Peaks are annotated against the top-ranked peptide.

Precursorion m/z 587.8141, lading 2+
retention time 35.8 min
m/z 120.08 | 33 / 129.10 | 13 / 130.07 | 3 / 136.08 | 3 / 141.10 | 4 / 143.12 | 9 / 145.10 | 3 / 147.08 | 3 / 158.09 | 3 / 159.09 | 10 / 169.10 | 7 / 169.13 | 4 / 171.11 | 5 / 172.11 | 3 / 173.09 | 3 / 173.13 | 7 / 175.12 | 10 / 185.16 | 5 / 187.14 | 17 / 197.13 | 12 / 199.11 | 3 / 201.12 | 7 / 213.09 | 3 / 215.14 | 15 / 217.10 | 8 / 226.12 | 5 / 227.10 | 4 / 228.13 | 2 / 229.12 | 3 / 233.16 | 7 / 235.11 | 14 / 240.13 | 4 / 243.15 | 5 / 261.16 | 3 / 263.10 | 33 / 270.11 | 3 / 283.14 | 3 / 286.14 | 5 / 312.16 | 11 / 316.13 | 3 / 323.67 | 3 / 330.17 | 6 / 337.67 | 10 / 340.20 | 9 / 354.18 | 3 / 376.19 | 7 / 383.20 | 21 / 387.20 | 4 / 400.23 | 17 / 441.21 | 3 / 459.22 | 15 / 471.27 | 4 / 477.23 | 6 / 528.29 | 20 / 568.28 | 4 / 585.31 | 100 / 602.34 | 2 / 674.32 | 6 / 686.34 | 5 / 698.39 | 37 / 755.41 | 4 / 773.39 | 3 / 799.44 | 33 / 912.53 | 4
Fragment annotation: 175.12: y1 | 400.23: y4 | 471.27: y5 | 528.29: y6 | 585.31: y7 | 698.39: y8 | 799.44: y9 | 912.53: y10 | 263.10: b2 | 376.19: b3 | 477.23: b4 | 158.09: y1-NH3 | 383.20: y4-NH3 | 568.28: y7-NH3 | 459.22: b4-H2O | 686.34: b7-H2O | 235.11: a2 | 141.10: AP-CO internal | 143.12: IG-CO internal | 169.10: AP internal | 171.11: IG internal | 187.14: IT-CO internal | 197.13: IT-H2O internal | 201.12: DI-CO internal | 215.14: IT internal | 226.12: GAP internal | 228.13: IGG internal | 229.12: DI internal | 240.13: APA internal | 283.14: GGAP internal | 312.16: DIT-H2O internal | 330.17: DIT internal | 120.08: imm. F
Putative IDs:
* FDITIGGAPAGR - near certain
Precursor error: -0.5 ppm; Cleavages seen: 8 of 11; From protein: Peptidyl-prolyl cis-trans isomerase (AA0117_g1299, A0A177DYN7); Observed mass: 1173.614 Da; Cleavage: one end was not made by the enzyme

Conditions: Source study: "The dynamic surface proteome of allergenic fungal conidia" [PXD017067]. Sample details: organism: Alternaria alternata; material: resting conidia. The peptides result from digestion with trypsin. Instrument: Q Exactive.